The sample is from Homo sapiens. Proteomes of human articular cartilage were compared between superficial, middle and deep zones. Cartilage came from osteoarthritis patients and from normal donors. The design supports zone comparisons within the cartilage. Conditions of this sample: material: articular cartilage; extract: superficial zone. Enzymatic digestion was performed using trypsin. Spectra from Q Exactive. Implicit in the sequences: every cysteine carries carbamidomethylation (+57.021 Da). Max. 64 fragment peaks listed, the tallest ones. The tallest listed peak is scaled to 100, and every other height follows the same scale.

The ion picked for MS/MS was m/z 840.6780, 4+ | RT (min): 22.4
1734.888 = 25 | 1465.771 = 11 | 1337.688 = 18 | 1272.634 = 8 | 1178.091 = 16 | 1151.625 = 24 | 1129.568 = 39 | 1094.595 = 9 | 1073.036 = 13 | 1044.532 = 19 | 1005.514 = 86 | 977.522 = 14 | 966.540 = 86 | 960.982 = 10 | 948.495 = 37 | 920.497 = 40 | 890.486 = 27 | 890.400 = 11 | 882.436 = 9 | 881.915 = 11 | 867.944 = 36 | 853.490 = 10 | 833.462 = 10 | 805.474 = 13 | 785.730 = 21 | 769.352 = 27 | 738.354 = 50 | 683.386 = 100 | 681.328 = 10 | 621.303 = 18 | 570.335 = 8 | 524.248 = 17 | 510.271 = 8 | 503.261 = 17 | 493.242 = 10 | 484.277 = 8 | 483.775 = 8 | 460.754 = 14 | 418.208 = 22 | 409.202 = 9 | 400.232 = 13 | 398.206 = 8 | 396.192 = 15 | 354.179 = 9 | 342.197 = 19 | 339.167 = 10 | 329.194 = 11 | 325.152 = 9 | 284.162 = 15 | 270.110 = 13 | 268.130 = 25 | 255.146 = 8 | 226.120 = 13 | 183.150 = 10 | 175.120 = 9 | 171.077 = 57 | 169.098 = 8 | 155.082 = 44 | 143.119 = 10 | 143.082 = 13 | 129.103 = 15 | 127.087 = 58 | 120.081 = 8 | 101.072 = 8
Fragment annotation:
ion	m/z
Imm-Q	101.072
int GP-CO	127.087
int P[+15.9949]G-CO	143.082
int GP	155.082
int PA	169.098
int P[+15.9949]G	171.077
y1+	175.120
int QP	226.120
y2-NH3+	255.146
int GPP[+15.9949]	268.130
b3+	270.110
int P[+15.9949]GL	284.162
int GPP[+15.9949]G	325.152
y3+	329.194
int P[+15.9949]GPA	339.167
y7++	342.197
int PAGQ	354.179
int P[+15.9949]GPAG	396.192
int PGDK	398.206
y4+	400.232
b9-H2O++	409.202
b9++	418.208
y10++	483.775
y10++ M+1	484.277
int PP[+15.9949]GPAG	493.242
b11++	503.261
int P[+15.9949]GPAGQ	524.248
y6+	570.335
b7+	681.328
y7+	683.386
b8+	738.354
y26+++	785.730
y9+	853.490
y19++	867.944
a10+	920.497
b10+	948.495
y10+	966.540
a11+	977.522
b11+	1005.514
y23++	1044.532
y24++	1073.036
y12+	1094.595
y25++	1129.568
y13+	1151.625
y26++	1178.091
b14+	1272.634
y15+	1337.688
y16+	1465.771
y19+	1734.888
Match: DGPRGPTGPIGPP[+15.9949]GPAGQPGDKGEGGAP[+15.9949]GLP[+15.9949]GIAGPR, probability 0.85
Modifications: oxidation on P13, oxidation on P28 and oxidation on P31 | Formula: C143H227N45O49 | Error: +5.2 ppm | Bonds covered: 21 of 36 | From protein: Collagen alpha-1(III) chain (COL3A1, P02461) | Position in protein: 758-794 | Precursor neutral mass: 3358.683 Da